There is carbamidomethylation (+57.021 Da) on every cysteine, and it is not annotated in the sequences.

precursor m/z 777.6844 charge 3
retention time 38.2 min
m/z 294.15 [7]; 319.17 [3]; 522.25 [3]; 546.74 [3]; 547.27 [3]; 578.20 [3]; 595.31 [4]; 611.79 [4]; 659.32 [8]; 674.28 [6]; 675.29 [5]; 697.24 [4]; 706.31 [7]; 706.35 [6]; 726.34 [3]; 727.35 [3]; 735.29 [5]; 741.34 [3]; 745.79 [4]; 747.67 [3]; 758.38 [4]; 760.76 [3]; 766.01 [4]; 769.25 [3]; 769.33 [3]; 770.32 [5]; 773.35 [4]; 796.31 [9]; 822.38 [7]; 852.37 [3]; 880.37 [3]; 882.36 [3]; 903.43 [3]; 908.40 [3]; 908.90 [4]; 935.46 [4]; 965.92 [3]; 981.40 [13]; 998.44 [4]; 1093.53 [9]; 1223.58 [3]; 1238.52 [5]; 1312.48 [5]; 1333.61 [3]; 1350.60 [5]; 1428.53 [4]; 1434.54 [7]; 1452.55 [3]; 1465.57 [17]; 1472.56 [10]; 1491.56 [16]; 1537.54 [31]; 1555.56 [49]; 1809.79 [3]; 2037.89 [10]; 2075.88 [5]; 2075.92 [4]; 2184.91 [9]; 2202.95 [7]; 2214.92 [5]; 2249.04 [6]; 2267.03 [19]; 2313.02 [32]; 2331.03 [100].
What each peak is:
parent	2331.03
b9	981.40
b18	2037.89
y9	1093.53
b19	2184.91
y5	659.32
y2	294.15
y6	822.38
y19	2202.95
b11	1238.52
y10^2	611.79
y15^2 iso1	908.90
y6-CH4SO	758.38
y7	935.46
y11-NH3	1333.61
y16^2	965.92
y4	522.25
b16	1809.79
a8	852.37
b8	880.37
y9^2	547.27
y12^2	726.34
y15^2	908.40
Interpretation: KQGSDGCFTQEGTLYHIDM[Oxidation]K
Reliability: 99%
Runners-up: none
Mods: oxidation on M19
Molecular formula: C98H151N27O35S2
Share of listed intensity explained: 41%
Bonds covered: 13 of 19
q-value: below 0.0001

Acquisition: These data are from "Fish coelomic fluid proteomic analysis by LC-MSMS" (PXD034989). Digestion enzyme: trypsin. Analysis was carried out on timsTOF Pro.